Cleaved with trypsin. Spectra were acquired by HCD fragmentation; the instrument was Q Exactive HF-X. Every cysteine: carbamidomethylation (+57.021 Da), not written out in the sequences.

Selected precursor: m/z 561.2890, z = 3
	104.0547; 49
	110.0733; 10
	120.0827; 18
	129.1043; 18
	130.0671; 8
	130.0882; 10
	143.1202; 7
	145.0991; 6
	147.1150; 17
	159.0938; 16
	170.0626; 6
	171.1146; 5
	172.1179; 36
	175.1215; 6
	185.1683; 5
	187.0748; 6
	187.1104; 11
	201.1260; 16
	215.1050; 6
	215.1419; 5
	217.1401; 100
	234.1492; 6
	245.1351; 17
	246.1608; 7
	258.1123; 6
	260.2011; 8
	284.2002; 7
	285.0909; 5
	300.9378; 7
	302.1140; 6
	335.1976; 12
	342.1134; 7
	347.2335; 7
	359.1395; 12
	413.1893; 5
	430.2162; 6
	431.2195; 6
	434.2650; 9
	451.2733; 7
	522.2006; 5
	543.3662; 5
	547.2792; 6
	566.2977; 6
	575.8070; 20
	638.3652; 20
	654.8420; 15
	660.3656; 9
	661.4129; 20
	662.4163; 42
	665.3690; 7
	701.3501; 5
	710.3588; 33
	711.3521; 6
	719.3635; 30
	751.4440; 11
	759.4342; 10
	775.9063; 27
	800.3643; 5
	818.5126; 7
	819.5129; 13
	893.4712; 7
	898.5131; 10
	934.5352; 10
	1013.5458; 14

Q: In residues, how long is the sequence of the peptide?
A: It has 15 residues.

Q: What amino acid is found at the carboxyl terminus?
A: The residue is lysine (K).

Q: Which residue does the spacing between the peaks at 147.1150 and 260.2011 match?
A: A residue mass of 113.0841, that of leucine or isoleucine (L/I), matches the observed gap of 113.0861.

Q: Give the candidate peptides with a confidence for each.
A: {"MLEGTHDFLGFSSLK": "almost certain"}

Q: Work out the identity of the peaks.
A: a2 (217.1401) | immonium M (104.0547) | y13-H2O^2 (710.3588) | y13^2 (719.3635) | y14^2 (775.9063) | y6 (638.3652) | y10^2 (575.8070) | y1-H2O (129.1043) | immonium F (120.0827) | b2 (245.1351) | y1 (147.1150) | int(SL) (201.1260) | y12^2 (654.8420) | y9 (1013.5458) | y7 (751.4440) | immonium H (110.0733) | y1-NH3 (130.0882) | y8 (898.5131) | y4 (434.2650) | y2 (260.2011) | int(LG-CO) (143.1202) | y3 (347.2335) | int(EG) (187.0748) | int(LG) (171.1146) | b4-H2O (413.1893)

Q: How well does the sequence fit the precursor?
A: Theoretical m/z 561.2800; mass error +16.1 ppm.

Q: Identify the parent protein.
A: tRNA pseudouridine synthase A (truA, A0A1D2L4Q8, Brochothrix thermosphacta), residues 147 to 161.